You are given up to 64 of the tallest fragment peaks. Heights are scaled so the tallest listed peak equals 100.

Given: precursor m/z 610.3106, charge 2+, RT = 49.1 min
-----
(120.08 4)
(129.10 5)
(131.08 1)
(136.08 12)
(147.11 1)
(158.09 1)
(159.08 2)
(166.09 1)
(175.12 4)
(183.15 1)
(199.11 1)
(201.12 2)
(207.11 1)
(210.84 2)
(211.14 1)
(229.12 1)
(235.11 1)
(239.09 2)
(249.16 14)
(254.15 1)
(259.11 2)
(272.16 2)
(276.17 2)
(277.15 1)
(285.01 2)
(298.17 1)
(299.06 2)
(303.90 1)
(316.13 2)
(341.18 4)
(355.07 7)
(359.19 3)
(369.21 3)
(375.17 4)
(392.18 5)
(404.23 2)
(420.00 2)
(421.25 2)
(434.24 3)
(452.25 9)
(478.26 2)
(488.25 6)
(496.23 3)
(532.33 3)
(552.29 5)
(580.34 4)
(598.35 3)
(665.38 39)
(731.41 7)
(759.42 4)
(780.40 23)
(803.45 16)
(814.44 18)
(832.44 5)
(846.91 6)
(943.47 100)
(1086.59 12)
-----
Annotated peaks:
175.12	y1 +R
421.25	y3 +FV
552.29	y4 +M
665.38	y5 +L
780.40	y6 +D
943.47	y7 +Y
277.15	b2 +YI
158.09	y1-NH3
404.23	y3-NH3
249.16	a2
201.12	int(DL-CO)
229.12	int(DL)
392.18	int(IYD)
120.08	Imm-F
136.08	Imm-Y
Call: YIYDLMFVR [0.99]
Elemental formula: C59H86N12O14S
Calculated mass: 1218.6107 Da
Mass error: -3.3 ppm
Explained intensity: 58%
Bonds covered: 6 of 8
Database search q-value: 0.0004
Neutral mass: 1218.607 Da

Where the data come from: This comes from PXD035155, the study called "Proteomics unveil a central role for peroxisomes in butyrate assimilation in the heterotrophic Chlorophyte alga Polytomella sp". Organism of origin: Polytomella sp. SAG 198.80. Conditions of this sample: strain: SAG 198.80; material: cells; medium: HAP medium with acetate (1 gC/L); time: exponential growth phase. The protease used was trypsin. Measured on Q Exactive HF.